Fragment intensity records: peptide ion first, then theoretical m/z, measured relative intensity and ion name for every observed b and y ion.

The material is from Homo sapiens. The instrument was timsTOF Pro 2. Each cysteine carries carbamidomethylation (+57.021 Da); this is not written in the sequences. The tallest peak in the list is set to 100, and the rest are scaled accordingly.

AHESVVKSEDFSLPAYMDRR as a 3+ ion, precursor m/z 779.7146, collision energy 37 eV
209.103 100 b(2)
331.220 91 y(2)
338.146 82 b(3)
425.178 76 b(4)
454.724 53 y(7)(2+)
524.246 89 b(5)
577.287 53 y(4)
623.315 47 b(6)
628.316 58 y(10)(2+)
658.810 41 b(12)(2+)
685.830 64 y(11)(2+)
751.410 38 b(7)
793.867 92 y(13)(2+)
838.442 77 b(8)
857.914 64 y(14)(2+)
907.449 83 y(15)(2+)
908.441 41 y(7)
946.448 67 b(17)(2+)
956.983 77 y(16)(2+)
1000.499 18 y(17)(2+)
1065.020 55 y(18)(2+)
1082.511 80 b(10)
1255.625 20 y(10)
1316.612 18 b(12)

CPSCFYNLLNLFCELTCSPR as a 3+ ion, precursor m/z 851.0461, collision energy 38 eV
258.091 20 b(2)
272.172 33 y(2)
359.204 69 y(3)
505.153 25 b(4)
511.723 27 y(8)(2+)
519.234 98 y(4)
585.258 31 y(9)(2+)
620.282 100 y(5)
641.800 10 y(10)(2+)
652.222 40 b(5)
733.366 48 y(6)
815.285 44 b(6)
862.409 14 y(7)
929.328 25 b(7)
1022.439 60 y(8)
1042.412 63 b(8)
1155.496 20 b(9)
1169.508 49 y(9)
1269.539 24 b(10)
1282.592 27 y(10)
1382.623 12 b(11)
1396.635 54 y(11)
1509.719 23 y(12)
1529.692 38 b(12)
1622.803 13 y(13)

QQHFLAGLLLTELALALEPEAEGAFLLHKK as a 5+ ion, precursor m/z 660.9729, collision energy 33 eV
271.130 35 b(4)(2+)
394.183 9 b(3)
412.267 35 y(3)
448.243 75 b(8)(2+)
504.785 100 b(9)(2+)
525.351 38 y(4)
557.324 39 y(10)(2+)
561.327 33 b(10)(2+)
611.851 24 b(11)(2+)
638.435 37 y(5)
654.336 20 b(5)
670.372 38 y(12)(2+)
676.372 21 b(12)(2+)
725.373 19 b(6)
732.914 38 b(13)(2+)
768.433 43 b(14)(2+)
782.394 18 b(7)
785.503 36 y(6)
791.435 23 y(14)(2+)
895.478 50 b(8)
913.562 10 y(8)
919.015 40 y(17)(2+)
1008.562 39 b(9)
1040.078 61 y(19)(2+)
1042.604 12 y(9)
1113.641 10 y(10)
1194.644 9 b(22)(2+)
1222.694 9 b(11)
1242.684 19 y(11)
1339.737 8 y(12)

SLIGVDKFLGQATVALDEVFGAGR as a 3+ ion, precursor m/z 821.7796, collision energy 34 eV
232.140 32 y(2)
303.178 50 y(3)
314.207 27 b(3)
357.213 24 b(7)(2+)
360.199 37 y(4)
371.229 10 b(4)
470.297 31 b(5)
482.248 59 y(9)(2+)
487.289 25 b(9)(2+)
507.267 100 y(5)
567.301 55 y(11)(2+)
579.830 78 b(11)(2+)
585.324 26 b(6)
606.336 66 y(6)
615.348 60 b(12)(2+)
653.344 44 y(13)(2+)
665.872 45 b(13)(2+)
715.406 10 b(14)(2+)
717.373 40 y(14)(2+)
735.378 97 y(7)
750.925 63 b(15)(2+)
807.467 23 b(16)(2+)
850.405 50 y(8)
860.488 10 b(8)
963.489 56 y(9)
973.572 11 b(9)
979.036 24 b(19)(2+)
997.521 10 y(19)(2+)
1030.593 30 b(10)
1034.526 43 y(10)
1047.055 37 y(20)(2+)
1075.566 22 y(21)(2+)
1132.108 12 y(22)(2+)
1133.595 69 y(11)
1158.652 29 b(11)
1229.689 10 b(12)
1234.643 10 y(12)
1305.680 10 y(13)
1330.737 13 b(13)
1429.805 35 b(14)
1500.842 24 b(15)
1613.926 52 b(16)

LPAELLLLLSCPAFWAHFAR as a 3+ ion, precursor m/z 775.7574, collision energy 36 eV
282.181 37 b(3)
393.224 84 y(3)
411.224 100 b(4)
503.256 37 y(8)(2+)
524.308 28 b(5)
530.283 96 y(4)
551.783 67 y(9)(2+)
601.320 35 y(5)
631.798 71 y(10)(2+)
637.392 87 b(6)
675.314 68 y(11)(2+)
731.856 83 y(12)(2+)
750.476 59 b(7)
787.400 32 y(6)
788.398 67 y(13)(2+)
844.940 97 y(14)(2+)
863.560 28 b(8)
901.482 37 y(15)(2+)
934.468 67 y(7)
1005.505 68 y(8)
1022.545 64 y(17)(2+)
1102.558 35 y(9)
1223.707 15 b(11)
1262.589 15 y(10)
1349.621 13 y(11)

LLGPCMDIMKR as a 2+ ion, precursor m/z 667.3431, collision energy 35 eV
227.175 85 b(2)
303.214 32 y(2)
434.254 42 y(3)
541.280 62 b(5)
547.338 18 y(4)
662.365 92 y(5)
793.406 18 y(6)
953.437 89 y(7)
1050.489 55 y(8)
1107.511 100 y(9)

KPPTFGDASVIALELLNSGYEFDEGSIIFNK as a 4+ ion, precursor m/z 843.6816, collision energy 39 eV
261.156 23 y(2)
408.224 22 y(3)
451.224 38 b(9)(2+)
500.759 66 b(10)(2+)
521.308 100 y(4)
592.819 24 b(12)(2+)
649.361 9 b(13)(2+)
721.424 44 y(6)
778.446 53 y(7)
826.967 56 b(16)(2+)
860.397 76 y(15)(2+)
901.441 38 b(9)
907.488 9 y(8)
927.504 9 b(18)(2+)
1000.510 59 b(10)
1022.515 36 y(9)
1113.594 26 b(11)
1169.584 24 y(10)
1184.631 33 b(12)
1297.715 17 b(13)
1298.626 11 y(11)

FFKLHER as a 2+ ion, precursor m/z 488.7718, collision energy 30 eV
304.162 10 y(2)
423.239 17 b(3)
441.220 66 y(3)
554.305 100 y(4)
673.382 28 b(5)
682.399 84 y(5)
829.468 35 y(6)

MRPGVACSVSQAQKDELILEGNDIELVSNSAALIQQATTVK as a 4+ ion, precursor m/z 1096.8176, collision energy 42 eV
246.181 65 y(2)
347.229 34 y(3)
448.277 100 y(4)
519.314 57 y(5)
647.372 46 y(6)
775.431 13 y(7)
888.515 34 y(8)
985.993 62 b(18)(2+)
1001.599 44 y(9)
1042.535 99 b(19)(2+)
1072.636 28 y(10)
1143.673 28 y(11)
1230.705 13 y(12)
1250.102 66 b(23)(2+)
1306.644 34 b(24)(2+)
1344.748 28 y(13)
1371.165 14 b(25)(2+)
1372.646 28 b(13)
1427.707 53 b(26)(2+)
1431.780 37 y(14)
1477.242 37 b(27)(2+)